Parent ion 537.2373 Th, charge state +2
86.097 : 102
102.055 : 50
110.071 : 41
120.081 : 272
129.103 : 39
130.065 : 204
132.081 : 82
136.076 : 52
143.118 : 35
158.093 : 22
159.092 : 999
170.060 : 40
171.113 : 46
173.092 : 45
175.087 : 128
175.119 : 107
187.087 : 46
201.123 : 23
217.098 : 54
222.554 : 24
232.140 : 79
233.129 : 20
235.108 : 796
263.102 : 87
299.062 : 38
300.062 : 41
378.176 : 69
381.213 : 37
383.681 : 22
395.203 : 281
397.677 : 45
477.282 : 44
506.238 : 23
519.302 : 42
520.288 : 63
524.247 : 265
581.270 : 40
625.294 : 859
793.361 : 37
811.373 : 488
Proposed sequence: DFWTEYGR
Est. probability: 0.99
Mods: none
Molecular formula: C50H64N12O15
Backbone bonds with an ion: 6 of 7
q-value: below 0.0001
Precursor neutral mass: 1072.460 Da
Stretches of unproven order: D1-F2
Annotation: 102.055: immonium E | 120.081: immonium F | 136.076: immonium Y | 158.093: y1-NH3 | 159.092: immonium W | 175.119: y1 | 232.140: y2 | 235.108: a2 | 263.102: b2 | 378.176: y3-NH3 | 395.203: y3 | 397.677: y6-NH3^2 | 506.238: y4-H2O | 524.247: y4 | 625.294: y5 | 793.361: y6-H2O | 811.373: y6

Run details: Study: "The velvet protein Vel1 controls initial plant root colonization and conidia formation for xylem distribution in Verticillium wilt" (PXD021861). Species: Verticillium dahliae JR2. Experimental condition: strain: JR2; material: mycelium; medium: potato dextrose medium; time: 72 h growth; extract: GFP-Trap affinity pull-down. The protease here was trypsin. MS/MS acquired on Q Exactive HF. Fragment peaks have been charge-reduced to 1+ wherever their charge could be determined.